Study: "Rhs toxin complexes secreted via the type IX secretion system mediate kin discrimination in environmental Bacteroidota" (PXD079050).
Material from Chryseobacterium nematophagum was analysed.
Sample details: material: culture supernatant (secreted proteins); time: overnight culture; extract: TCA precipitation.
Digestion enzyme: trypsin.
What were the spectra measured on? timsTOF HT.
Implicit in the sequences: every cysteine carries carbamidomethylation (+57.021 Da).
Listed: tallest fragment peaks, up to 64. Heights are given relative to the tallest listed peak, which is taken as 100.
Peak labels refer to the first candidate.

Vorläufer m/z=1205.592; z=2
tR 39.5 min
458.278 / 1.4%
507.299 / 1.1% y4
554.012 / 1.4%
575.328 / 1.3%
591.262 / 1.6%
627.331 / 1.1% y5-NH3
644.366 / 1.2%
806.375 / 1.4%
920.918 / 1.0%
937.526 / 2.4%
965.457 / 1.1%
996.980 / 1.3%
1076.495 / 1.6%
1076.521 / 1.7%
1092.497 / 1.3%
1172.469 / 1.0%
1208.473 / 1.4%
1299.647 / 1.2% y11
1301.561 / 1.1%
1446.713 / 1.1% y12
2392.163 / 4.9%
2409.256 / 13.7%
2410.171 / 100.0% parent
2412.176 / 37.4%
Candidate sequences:
1. VKSELDEYFQQNADVHFVNK	60%